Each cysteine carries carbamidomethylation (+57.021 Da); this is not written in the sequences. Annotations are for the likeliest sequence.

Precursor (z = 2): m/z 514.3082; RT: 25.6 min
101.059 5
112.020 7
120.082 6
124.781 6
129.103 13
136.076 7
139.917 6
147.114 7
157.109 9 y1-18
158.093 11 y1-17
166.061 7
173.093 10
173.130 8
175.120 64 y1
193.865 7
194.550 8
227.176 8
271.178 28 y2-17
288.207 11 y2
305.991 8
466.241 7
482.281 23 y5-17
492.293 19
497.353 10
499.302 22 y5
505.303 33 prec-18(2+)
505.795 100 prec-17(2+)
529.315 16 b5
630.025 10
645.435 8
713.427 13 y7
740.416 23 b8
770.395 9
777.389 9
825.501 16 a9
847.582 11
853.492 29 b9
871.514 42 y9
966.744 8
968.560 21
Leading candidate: RSAITPGGLR
Certainty: very strong
Other possibilities: none close
Chemical formula: C43H78N16O13 | Precursor mass error: +8.2 ppm | Bond coverage: 5 of 9 | Observed mass: 1026.602 Da | Residues the ladder does not order: S2-A3, I4-T5, P6-G8

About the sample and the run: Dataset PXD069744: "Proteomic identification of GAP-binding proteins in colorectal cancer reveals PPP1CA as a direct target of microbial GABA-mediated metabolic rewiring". Species of origin: Homo sapiens. Recorded for this sample: strain: RKO; material: cell lysate; health: colorectal cancer; treatment: glyceraldehyde 3-phosphate. The digesting enzyme was trypsin. Measured on Orbitrap Fusion Lumos (HCD).